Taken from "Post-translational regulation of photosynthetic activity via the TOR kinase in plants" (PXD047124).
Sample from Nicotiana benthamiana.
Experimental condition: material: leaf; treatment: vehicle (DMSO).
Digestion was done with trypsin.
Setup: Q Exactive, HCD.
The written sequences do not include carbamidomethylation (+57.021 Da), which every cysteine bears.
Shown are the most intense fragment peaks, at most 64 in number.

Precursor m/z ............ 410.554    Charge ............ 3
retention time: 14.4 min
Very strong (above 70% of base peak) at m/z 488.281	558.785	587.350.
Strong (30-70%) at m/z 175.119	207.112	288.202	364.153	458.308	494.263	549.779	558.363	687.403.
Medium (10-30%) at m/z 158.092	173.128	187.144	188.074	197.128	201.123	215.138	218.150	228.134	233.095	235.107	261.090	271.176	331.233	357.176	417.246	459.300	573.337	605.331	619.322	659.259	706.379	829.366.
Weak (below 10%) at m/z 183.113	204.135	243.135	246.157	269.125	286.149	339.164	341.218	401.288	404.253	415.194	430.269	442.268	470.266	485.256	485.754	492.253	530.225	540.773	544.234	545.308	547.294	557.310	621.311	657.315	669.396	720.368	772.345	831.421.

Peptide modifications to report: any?
No reportable modification.

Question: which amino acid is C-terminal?
Arginine, R.

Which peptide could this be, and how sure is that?
LEREEEGVLR
ID confidence: 98%

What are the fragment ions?
558.79 y9++, 175.12 y1, 549.78 y9-H2O++, 288.20 y2, 494.26 y8++, 215.14 a2, 573.34 y5, 158.09 y1-NH3, 271.18 y2-NH3, 831.42 y7, 485.75 y8-NH3++, 657.32 b5, 485.26 y8-H2O++, 544.23 int(EREE), 415.19 int(ERE), 243.14 b2